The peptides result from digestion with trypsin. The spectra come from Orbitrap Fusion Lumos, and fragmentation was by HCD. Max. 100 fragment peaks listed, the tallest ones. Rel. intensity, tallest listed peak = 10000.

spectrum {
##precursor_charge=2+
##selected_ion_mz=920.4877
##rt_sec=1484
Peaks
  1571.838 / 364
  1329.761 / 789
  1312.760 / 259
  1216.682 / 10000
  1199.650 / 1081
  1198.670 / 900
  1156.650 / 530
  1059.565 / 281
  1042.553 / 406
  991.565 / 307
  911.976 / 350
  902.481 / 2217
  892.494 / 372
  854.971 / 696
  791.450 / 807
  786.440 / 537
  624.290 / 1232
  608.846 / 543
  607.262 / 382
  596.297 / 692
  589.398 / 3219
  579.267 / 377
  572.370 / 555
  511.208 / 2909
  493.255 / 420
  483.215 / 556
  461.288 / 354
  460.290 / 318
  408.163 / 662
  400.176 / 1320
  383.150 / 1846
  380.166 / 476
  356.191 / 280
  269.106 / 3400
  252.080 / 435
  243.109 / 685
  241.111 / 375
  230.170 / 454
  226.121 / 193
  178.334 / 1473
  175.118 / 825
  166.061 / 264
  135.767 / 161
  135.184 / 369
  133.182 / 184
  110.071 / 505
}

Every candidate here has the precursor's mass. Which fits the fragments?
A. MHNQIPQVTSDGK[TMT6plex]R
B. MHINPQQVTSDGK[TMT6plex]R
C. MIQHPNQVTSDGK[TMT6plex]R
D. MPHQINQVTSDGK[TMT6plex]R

MHNQIPQVTSDGK[TMT6plex]R, choice A. In terms of matched b and y ions, the counts are 14 for A, 8 for B, 6 for C and 6 for D.

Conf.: very strong, 99%
Matched peaks:
- 175.118: y1+
- 589.398: y3+
- 791.450: y5+
- 892.494: y6+
- 991.565: y7+
- 1216.682: y9+
- 608.846: y9++
- 1329.761: y10+
- 786.440: y12++
- 854.971: y13++
- 269.106: b2+
- 383.150: b3+
- 511.208: b4+
- 624.290: b5+
- 572.370: y3-NH3+
- 1198.670: y9-H2O+
- 1199.650: y9-NH3+
- 1312.760: y10-NH3+
- 607.262: b5-NH3+
- 241.111: a2+
- 483.215: a4+
- 596.297: a5+
- 911.976: parent-NH3++
- 243.109: NQ internal
- 356.191: NQI internal
- 380.166: HNQ internal
- 110.071: immonium H
- 230.170: whole tag